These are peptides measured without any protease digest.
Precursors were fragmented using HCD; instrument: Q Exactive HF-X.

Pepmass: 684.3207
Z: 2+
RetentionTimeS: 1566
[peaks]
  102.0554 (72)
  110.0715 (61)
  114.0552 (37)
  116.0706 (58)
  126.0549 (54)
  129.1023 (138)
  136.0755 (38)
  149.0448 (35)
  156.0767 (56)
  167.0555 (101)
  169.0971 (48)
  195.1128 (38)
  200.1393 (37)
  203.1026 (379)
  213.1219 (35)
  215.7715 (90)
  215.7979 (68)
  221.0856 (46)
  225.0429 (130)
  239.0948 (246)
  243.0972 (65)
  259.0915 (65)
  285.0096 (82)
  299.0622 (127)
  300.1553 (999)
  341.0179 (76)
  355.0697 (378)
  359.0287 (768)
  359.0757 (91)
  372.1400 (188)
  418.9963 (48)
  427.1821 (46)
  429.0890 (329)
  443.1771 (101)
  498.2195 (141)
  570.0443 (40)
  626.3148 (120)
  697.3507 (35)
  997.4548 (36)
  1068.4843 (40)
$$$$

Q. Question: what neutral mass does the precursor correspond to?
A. 1366.627 Da, from (m/z − 1.00728) × 2.

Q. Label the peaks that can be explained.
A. 203.1026 (y2 +PS), 300.1553 (y3 +P), 114.0552 (b1 +(+42.01)-A), 243.0972 (b2 +E), 372.1400 (b3 +E), 443.1771 (b4 +A), 997.4548 (b9), 1068.4843 (b10 +A), 427.1821 (PAEE internal), 498.2195 (PAEEA internal), 102.0554 (imm E)

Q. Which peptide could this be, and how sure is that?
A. (+42.01)-AEEAKPAEEAPPS - secure, 99%

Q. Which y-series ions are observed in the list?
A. y2 and y3.

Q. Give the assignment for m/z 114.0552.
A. At m/z 114.0552: b1, corresponding to the first residue (A), charge 1+.

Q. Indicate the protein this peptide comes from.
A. glutathione transferase (HERILL_LOCUS10520, A0A7R8YWF0), residues 2 to 14.

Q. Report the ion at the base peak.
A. The signal at m/z 300.1553 corresponds to y3, namely the last 3 residues (PPS), charge 1+.